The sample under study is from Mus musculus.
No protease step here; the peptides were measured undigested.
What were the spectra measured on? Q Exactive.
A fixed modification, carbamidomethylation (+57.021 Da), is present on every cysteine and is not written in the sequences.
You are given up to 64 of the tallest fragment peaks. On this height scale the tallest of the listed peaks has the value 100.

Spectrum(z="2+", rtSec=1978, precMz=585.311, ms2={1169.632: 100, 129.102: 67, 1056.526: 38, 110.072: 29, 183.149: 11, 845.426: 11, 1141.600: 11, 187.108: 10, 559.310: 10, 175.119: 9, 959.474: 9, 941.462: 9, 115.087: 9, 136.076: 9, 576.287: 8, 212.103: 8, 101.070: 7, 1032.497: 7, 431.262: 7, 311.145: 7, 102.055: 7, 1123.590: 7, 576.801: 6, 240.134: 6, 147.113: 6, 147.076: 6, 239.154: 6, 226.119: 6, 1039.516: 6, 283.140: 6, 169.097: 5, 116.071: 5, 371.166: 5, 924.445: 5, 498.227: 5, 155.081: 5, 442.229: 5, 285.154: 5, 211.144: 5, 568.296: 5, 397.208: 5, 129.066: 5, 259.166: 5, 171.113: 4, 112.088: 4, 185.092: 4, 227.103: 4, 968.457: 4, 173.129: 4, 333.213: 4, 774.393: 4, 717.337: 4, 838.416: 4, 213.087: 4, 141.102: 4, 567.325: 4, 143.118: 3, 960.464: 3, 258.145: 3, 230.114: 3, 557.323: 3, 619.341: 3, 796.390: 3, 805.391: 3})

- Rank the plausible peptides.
  * IPNASQPESKV [0.99]

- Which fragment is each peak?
  101.070 Imm-Q, 102.055 Imm-E, 183.149 a2, 211.144 b2, 283.140 int(PNA), 333.213 y3, 442.229 int(PESK), 498.227 int(PNASQ), 559.310 y5, 576.801 precursor-NH3++, 774.393 y7, 845.426 y8, 924.445 b9, 941.462 y9-H2O, 959.474 y9, 1039.516 y10-NH3, 1056.526 y10

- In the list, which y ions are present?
  y3, y5, y7, y8, y9 and y10.

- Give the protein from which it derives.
  14-3-3 protein zeta/delta (Ywhaz, P63101), residues 106 to 116.